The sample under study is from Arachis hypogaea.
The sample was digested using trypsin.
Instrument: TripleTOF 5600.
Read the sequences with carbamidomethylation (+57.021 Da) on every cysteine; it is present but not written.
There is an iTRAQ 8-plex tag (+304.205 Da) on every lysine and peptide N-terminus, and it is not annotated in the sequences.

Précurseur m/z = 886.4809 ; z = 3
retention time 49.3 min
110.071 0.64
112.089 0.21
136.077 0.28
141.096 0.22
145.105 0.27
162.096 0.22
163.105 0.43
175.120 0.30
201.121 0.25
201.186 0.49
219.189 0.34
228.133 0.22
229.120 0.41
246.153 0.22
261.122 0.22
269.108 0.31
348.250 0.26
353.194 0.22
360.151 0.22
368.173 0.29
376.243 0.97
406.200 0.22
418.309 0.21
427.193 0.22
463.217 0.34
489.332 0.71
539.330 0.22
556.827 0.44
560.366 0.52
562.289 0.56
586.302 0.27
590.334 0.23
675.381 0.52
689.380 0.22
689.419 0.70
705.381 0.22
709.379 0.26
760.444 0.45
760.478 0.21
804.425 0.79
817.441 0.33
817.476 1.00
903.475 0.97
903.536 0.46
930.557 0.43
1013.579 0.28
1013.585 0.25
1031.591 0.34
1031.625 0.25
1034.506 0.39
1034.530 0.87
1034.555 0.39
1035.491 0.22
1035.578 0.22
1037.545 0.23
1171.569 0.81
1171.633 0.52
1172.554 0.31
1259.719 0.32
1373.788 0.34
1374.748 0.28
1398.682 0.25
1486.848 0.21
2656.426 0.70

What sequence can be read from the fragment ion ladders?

A precursor at m/z 886.4809 with charge 3+ means a neutral mass of 2656.421 Da.

The y ions, taken from the C-terminus, build up from water plus a proton (19.018):
y1 175.120: +156.102 = R
y ion 406.200: +231.080 = maybe A + C(+57.02); order not shown
y ion 463.217: +57.017 = G
y ion 562.289: +99.072 = V
y ion 675.381: +113.092 = L/I
y ion 804.425: +129.044 = E
y ion 903.475: +99.050 = V
y ion 1034.530: +131.055 = M
y ion 1171.569: +137.039 = H
Beyond the last y ion, up to the whole peptide (MH+): 1485.86 = a gap, left open

Start at 1.007 (a proton) and follow the b series from the N-terminus:
b1 376.243: +375.236 = A with the terminal +304.21
b2 489.332: +113.089 = L/I
b3 560.366: +71.034 = A
b4 689.419: +129.053 = E
b5 760.444: +71.025 = A
b6 817.476: +57.032 = G
b7 930.557: +113.081 = L/I
b8 1031.591: +101.034 = T
b10 1259.719: +228.128 = maybe D + L/I, or E + V; order not shown
b12 1486.848: +227.129 = maybe A + R, or L/I + N, or Q + V; order not shown

Together the steps give ALAEAGLT[228.128][227.129]HMVELVG[231.080]R, with each open stretch written as its mass. L is written for L/I.

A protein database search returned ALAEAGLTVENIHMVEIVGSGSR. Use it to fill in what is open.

Gap 228.128 -> VE (228.111)
Gap 227.129 -> NI (227.127)
Gap 231.080 -> SGS (231.086)
Whole peptide: calculated 2656.416 Da, measured 2656.421.

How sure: near certain
Peaks accounted for:
- 110.071: immonium H
- 175.120: y1
- 201.121: internal TV
- 228.133: internal NI
- 229.120: internal VE
- 269.108: internal HM
- 348.250: a1
- 368.173: internal HMV
- 376.243: b1
- 406.200: y4
- 463.217: y5
- 489.332: b2
- 560.366: b3
- 562.289: y6
- 586.302: y11++
- 675.381: y7
- 689.419: b4
- 760.444: b5
- 804.425: y8
- 817.476: b6
- 903.475: y9
- 930.557: b7
- 1013.585: b8-H2O
- 1031.591: b8
- 1034.530: y10
- 1171.569: y11
- 1259.719: b10
- 1486.848: b12